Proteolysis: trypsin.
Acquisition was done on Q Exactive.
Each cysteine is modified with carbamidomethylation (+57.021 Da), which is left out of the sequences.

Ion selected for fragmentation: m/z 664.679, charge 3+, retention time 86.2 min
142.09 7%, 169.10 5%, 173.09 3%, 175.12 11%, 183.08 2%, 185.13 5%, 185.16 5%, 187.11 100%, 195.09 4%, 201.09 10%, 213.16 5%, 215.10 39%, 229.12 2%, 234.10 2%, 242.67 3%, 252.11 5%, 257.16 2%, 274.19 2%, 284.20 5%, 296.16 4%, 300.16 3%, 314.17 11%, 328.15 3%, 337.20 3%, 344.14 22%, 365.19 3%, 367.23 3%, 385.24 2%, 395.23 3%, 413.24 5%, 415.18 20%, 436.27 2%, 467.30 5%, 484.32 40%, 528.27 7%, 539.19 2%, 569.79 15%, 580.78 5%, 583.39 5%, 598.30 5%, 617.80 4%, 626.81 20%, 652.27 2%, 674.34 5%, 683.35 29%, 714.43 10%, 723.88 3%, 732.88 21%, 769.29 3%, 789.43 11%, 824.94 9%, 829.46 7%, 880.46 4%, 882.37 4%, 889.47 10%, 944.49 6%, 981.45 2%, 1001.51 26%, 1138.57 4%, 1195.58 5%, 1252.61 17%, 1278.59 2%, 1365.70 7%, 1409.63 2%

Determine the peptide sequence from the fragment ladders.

In neutral form, the 3+ precursor at m/z 664.679 has a mass of 1991.015 Da.

Starting from water plus a proton (19.018), the y series reads from the C-terminus:
y1 175.12: +156.10 = R
y2 274.19: +99.07 = V
y4 484.32: +210.13 = a gap that could be L/I + P
y5 583.39: +99.07 = V
y6 714.43: +131.04 = M
y7 829.46: +115.03 = D
y8 944.49: +115.03 = D
y9 1001.51: +57.02 = G
y10 1138.57: +137.06 = H
y11 1195.58: +57.01 = G
y12 1252.61: +57.03 = G
y13 1365.70: +113.09 = L/I
From the end of the y ladder to the whole peptide (MH+): 626.32 = an unread stretch

Take a proton (1.007) as the start and read the b series from the N-terminus:
b2 215.10: +214.09 = a gap that could be D + V
b3 344.14: +129.04 = E
b4 415.18: +71.04 = A
b5 528.27: +113.09 = L/I
b(n) 1278.59: +750.32 = an unread stretch
b(n) 1409.63: +131.04 = M

b 528.27 plus y 1365.70 differs from the neutral mass plus two protons by 99.06 = V

From these steps alone: {214.09}EALVLGGHGDDMV{210.13}VR. Mass does not tell L from I, so L stands for either.

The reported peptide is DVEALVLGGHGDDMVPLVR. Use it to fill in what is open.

214.09: DV, 214.095 by calculation
210.13: PL, 210.137 by calculation
Whole peptide: calculated 1991.015 Da, measured 1991.015.

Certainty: very high, 99%
What each peak is: 173.09 int EA-CO | 175.12 y(1) | 183.08 int EA-H2O | 185.13 int AL | 185.16 int LV-CO | 187.11 a(2) | 195.09 int GH | 201.09 int EA | 213.16 int LV | 215.10 b(2) | 229.12 int VE | 242.67 y(4)(2+) | 252.11 int GGH | 257.16 y(2)-NH3 | 274.19 y(2) | 284.20 int ALV | 296.16 int EAL-H2O | 300.16 int VEA | 314.17 int EAL | 344.14 b(3) | 365.19 int LGGH | 413.24 int VEAL | 415.18 b(4) | 467.30 y(4)-NH3 | 484.32 y(4) | 528.27 b(5) | 569.79 y(10)(2+) | 583.39 y(5) | 598.30 y(11)(2+) | 617.80 y(12)-H2O(2+) | 626.81 y(12)(2+) | 674.34 y(13)-H2O(2+) | 683.35 y(13)(2+) | 714.43 y(6) | 723.88 y(14)-H2O(2+) | 732.88 y(14)(2+) | 789.43 y(15)(2+) | 824.94 y(16)(2+) | 829.46 y(7) | 880.46 y(17)-H2O(2+) | 889.47 y(17)(2+) | 944.49 y(8) | 1001.51 y(9) | 1138.57 y(10) | 1195.58 y(11) | 1252.61 y(12) | 1278.59 b(13) | 1365.70 y(13) | 1409.63 b(14)